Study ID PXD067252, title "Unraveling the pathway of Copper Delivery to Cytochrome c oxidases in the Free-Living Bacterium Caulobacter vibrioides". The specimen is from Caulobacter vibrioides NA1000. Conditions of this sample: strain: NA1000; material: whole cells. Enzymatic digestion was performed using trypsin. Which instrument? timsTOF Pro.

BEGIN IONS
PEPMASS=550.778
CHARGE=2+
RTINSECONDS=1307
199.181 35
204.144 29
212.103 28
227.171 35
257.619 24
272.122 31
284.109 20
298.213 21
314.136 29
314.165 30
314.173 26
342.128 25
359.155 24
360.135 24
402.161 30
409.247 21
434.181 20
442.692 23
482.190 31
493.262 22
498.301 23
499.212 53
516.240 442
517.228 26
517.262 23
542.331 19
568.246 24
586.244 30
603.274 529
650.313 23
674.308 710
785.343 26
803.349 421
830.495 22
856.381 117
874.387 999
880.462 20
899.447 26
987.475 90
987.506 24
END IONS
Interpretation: LLAEASPEDR
Probability correct: 0.90
Also possible: none
Modifications: none
Molecular formula: C46H77N13O18
Intensity explained: 89%
Order taken from the database: P7-R10
Peaks accounted for: 199.18 a2, 227.17 b2, 272.12 internal-AEA, 298.21 b3, 314.14 internal-SPE, 314.17 internal-LAE, 342.13 internal-PED, 359.16 internal-AEAS, 402.16 y3-NH3, 409.25 b4-H2O, 498.30 b5, 499.21 y4-NH3, 516.24 y4, 586.24 y5-NH3, 603.27 y5, 674.31 y6, 785.34 y7-H2O, 803.35 y7, 856.38 y8-H2O, 874.39 y8, 987.48 y9